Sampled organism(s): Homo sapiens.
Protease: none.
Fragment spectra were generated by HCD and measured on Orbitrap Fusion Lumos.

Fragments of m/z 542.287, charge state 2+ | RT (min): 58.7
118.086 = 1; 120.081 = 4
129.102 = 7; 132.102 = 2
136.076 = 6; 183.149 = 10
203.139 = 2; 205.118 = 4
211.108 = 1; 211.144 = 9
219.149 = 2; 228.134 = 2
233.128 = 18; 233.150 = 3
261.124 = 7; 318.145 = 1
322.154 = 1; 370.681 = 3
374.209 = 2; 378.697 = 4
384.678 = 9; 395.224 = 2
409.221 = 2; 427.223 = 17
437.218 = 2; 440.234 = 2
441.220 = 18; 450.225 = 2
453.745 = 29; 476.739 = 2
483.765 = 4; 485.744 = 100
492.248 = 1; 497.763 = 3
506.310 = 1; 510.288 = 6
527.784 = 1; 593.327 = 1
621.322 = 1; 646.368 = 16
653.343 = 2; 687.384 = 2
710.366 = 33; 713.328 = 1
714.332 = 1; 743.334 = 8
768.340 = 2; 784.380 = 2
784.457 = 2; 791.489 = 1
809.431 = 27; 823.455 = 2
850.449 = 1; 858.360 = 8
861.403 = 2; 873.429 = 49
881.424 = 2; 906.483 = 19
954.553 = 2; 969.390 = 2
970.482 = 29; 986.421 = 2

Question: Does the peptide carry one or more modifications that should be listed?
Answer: Yes. Mods: oxidation on M5.

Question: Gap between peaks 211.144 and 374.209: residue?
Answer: The residue matching the gap of 163.065 is tyrosine (Y), residue mass 163.063.

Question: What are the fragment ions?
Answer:
  120.081 F immonium
  136.076 Y immonium
  183.149 a2
  203.139 y2
  211.144 b2
  233.128 int PY-28
  261.124 int PY
  318.145 int PYG
  374.209 b3
  437.218 y7(2+)
  441.220 b7(2+)
  453.745 y8-64(2+)
  485.744 y8(2+)
  497.763 b8(2+)
  506.310 y4
  510.288 p-64(2+)
  646.368 y6-64
  653.343 y5
  710.366 y6
  809.431 y7-64
  873.429 y7
  906.483 y8-64
  970.482 y8

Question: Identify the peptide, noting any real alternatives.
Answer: IPYGM[Oxidation]RFIA
Match confidence: 99%
Other possibilities: nothing close

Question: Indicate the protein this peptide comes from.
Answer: Ras GTPase-activating-like protein IQGAP1 (IQGAP1, P46940), residues 1156 to 1164.

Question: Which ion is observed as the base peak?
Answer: The identity of the m/z 485.744 peak is y8(2+): the last 8 residues (PYGMRFIA), charge 2+.

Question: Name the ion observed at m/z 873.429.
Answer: m/z: 873.429 | Ion: y7 | Description: the last 7 residues (YGMRFIA), charge 1+

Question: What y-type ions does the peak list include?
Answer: y2, y4, y5, y6, y7 and y8.